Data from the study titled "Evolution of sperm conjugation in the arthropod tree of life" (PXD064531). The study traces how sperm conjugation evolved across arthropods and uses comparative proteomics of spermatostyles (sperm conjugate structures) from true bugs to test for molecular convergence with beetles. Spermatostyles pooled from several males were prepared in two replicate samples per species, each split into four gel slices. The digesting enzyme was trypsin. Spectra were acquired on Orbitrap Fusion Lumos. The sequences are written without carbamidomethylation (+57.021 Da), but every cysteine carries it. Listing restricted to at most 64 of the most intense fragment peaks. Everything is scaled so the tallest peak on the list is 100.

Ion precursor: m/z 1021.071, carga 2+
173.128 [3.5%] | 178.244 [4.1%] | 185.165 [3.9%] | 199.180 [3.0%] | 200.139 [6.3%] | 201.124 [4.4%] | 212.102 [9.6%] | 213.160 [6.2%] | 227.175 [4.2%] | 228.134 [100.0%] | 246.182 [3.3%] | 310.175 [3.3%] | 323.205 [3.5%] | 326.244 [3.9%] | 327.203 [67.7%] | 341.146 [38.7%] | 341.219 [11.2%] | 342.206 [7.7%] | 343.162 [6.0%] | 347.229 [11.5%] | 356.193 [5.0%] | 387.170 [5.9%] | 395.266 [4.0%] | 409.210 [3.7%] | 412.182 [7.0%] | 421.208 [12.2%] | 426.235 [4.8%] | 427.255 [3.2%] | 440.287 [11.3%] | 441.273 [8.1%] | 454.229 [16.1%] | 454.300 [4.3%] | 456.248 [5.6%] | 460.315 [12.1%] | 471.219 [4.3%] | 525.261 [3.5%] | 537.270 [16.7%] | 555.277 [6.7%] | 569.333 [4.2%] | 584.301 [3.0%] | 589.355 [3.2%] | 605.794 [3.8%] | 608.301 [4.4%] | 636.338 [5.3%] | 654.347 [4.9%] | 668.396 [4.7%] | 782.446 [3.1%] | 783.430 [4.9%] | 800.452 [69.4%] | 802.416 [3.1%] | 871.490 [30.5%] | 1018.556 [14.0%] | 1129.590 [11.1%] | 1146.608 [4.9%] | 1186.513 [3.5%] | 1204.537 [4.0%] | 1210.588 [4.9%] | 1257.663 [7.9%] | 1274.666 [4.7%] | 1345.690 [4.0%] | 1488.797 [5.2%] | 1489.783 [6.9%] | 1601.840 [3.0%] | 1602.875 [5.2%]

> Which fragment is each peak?
173.13 = int TV-CO | 185.17 = int VI-CO | 199.18 = int IL-CO | 200.14 = a2 | 201.12 = int TV | 212.10 = int PN | 213.16 = int VI | 227.18 = int IL | 228.13 = b2 | 246.18 = y2 | 310.18 = b3-NH3 | 326.24 = int VIL | 327.20 = b3 | 341.15 = int PNE | 341.22 = int QVI | 342.21 = int ILD | 343.16 = int DVQ | 347.23 = y3 | 356.19 = int VQQ | 412.18 = int APNE | 440.29 = b4 | 441.27 = int VILD | 454.23 = int PNEI | 454.30 = int QVIL | 456.25 = int LDVQ | 460.32 = y4 | 471.22 = int DVQQ | 555.28 = int PNEIT | 589.36 = y5 | 654.35 = int PNEITV | 668.40 = b6 | 782.45 = y7-H2O | 783.43 = y7-NH3 | 800.45 = y7 | 871.49 = y8 | 1018.56 = y9 | 1129.59 = y10-NH3 | 1146.61 = y10 | 1274.67 = y11 | 1601.84 = y14

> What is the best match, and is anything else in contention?
VQVILDVQQFAPNEITVK (prob. 0.99)

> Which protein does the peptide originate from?
SHSP domain-containing protein (g.2113, A0A1B6EJA3, Cuerna arida), residues 77 to 94.

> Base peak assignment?
m/z 228.134 is due to b2, that is, the first 2 residues (VQ), charge 1+.